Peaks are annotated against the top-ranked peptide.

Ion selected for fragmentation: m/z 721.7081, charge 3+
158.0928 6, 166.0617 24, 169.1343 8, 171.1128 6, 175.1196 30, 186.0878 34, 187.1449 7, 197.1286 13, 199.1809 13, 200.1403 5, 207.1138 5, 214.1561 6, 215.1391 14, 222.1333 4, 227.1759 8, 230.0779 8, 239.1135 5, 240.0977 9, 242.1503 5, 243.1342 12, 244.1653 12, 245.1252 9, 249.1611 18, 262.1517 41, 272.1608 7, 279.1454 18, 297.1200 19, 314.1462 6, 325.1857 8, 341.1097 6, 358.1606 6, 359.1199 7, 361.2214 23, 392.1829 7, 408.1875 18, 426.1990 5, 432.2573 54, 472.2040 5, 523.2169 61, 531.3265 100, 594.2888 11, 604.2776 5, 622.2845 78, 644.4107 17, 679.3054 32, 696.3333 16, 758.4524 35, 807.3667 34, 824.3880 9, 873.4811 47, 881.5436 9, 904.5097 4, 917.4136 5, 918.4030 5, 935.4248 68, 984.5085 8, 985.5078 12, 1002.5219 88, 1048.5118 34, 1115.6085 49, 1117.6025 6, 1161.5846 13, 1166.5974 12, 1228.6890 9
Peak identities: 175.12 y1 +R; 262.15 y2 +S; 361.22 y3 +V; 432.26 y4 +A; 531.33 y5 +V; 644.41 y6 +I; 758.45 y7 +N; 873.48 y8 +D; 1002.52 y9 +E; 1115.61 y10 +I; 1228.69 y11 +L; 166.06 b1 +[Formyl]-H; 279.15 b2 +L; 408.19 b3 +E; 523.22 b4 +D; 622.28 b5 +V; 679.31 b6 +G; 807.37 b7 +Q; 935.42 b8 +Q; 1048.51 b9 +L; 1161.58 b10 +I; 158.09 y1-NH3; 245.13 y2-NH3; 984.51 y9-H2O; 604.28 b5-H2O; 917.41 b8-H2O; 918.40 b8-NH3; 594.29 a5; 171.11 internal-VA; 186.09 internal-GQ; 199.18 internal-LI-CO; 214.16 internal-QL-CO; 215.14 internal-LE-CO; 227.18 internal-LI; 230.08 internal-DN; 242.15 internal-QL; 243.13 internal-LE; 314.15 internal-GQQ; 341.11 internal-EDN-H2O; 358.16 internal-LED; 359.12 internal-EDN; 472.20 internal-IEDN
Interpretation: [Formyl]-HLEDVGQQLIEDNIVAVSR - 0.85
Modified residues: formylation on the N-terminus | Elemental formula: C92H151N27O33 | Mass error: +2.6 ppm | Matched intensity: 84% | Bond coverage: 18 of 18 | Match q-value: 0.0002 | Protein: MPN domain-containing protein (SMACR_01502, A0A8S8ZL55) | Location: 284-302

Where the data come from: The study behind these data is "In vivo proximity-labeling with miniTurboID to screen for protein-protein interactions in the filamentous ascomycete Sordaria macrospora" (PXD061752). Sampled organism(s): Sordaria macrospora. Sample conditions: material: mycelium, biotin affinity-enriched proteins; medium: Biomalt maize medium. Protein cleavage by trypsin. MS/MS acquired on Q Exactive HF. Multiply charged fragments may be listed at their singly charged m/z, since the data were charge-deconvoluted.